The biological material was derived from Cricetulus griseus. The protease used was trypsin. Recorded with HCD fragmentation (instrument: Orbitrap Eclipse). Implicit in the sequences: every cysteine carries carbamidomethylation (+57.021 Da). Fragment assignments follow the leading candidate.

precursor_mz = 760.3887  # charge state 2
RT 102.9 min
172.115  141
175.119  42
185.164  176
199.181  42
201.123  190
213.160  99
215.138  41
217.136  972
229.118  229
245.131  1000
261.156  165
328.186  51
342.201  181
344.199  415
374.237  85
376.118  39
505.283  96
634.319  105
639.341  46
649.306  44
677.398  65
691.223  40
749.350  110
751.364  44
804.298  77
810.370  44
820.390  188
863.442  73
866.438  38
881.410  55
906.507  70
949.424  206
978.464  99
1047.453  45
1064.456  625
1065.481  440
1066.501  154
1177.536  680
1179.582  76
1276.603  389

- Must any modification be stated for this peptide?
  No modification to report.

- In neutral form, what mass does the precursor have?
  It comes to 1518.763 Da, via (m/z − 1.00728) × 2.

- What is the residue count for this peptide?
  Peptide length = 13 residues.

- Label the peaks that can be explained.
    175.119 y_1 +R
  649.306 y_5
  863.442 y_7 +LT
  978.464 y_8 +D
  229.118 b_2 +DI
  342.201 b_3 +L
  201.123 a_2

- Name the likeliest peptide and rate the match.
  DILLSDLTNCTVR
Certainty: near certain

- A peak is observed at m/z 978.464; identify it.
  The signal at m/z 978.464 corresponds to y_8, namely the last 8 residues (DLTNCTVR), charge 1+.

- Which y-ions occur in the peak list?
  y1, y5, y7 and y8.

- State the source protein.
  Tubulin-specific chaperone C (Tbcc, A0A3L7IKZ1), residues 199 to 211; number of other genes with the same peptide: 2.

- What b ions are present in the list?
  b2 and b3.